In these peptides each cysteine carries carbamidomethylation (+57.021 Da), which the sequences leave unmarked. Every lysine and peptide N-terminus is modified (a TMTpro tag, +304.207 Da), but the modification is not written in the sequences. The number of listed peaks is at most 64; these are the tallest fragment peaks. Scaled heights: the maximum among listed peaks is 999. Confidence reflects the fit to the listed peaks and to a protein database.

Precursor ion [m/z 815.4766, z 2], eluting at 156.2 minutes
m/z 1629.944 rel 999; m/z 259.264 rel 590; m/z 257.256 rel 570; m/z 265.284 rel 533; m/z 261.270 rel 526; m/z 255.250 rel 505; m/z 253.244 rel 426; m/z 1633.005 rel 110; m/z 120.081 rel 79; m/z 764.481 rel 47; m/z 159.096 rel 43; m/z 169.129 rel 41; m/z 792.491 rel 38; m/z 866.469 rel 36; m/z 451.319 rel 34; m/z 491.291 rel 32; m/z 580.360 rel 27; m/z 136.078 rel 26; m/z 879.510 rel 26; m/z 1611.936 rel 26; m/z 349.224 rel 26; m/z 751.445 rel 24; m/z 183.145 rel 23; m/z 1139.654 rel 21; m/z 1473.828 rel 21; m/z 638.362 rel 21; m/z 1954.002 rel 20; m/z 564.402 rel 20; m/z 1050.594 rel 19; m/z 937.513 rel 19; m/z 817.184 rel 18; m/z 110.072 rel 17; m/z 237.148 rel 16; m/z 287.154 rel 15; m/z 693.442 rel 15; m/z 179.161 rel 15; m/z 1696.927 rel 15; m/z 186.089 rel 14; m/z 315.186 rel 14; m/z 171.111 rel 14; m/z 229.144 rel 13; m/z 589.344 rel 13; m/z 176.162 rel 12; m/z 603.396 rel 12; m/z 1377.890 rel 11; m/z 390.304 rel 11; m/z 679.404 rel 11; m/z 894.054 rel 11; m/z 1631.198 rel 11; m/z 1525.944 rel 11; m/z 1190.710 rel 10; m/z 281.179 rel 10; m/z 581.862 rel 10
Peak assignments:
120.08 imm F
451.32 y1+
491.29 b1+
580.36 y2+
638.36 b2+
693.44 y3+
751.45 b3+
764.48 y4+
866.47 b4+
879.51 y5+
937.51 b5+
1050.59 b6+
1139.65 y7+
1629.94 precursor+
Possible identities:
1) WFLDALEK (probable)
Mods: only the fixed ones | Formula: C66[13C]14H122N12[15N]4O19 | Theoretical neutral mass: 1628.9423 Da | Error: -2.3 ppm | Backbone bonds with an ion: 7 of 7 | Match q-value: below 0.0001 | Order not fixed by the main ion series: none

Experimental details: The specimen is from Cricetulus griseus. Sample conditions: run type: fraction series; strain: CHO-K1 GS; material: cells; extract: tryptic peptides, high pH reversed-phase fraction; fraction: fraction 4. Digested with trypsin. Spectra from timsTOF Pro.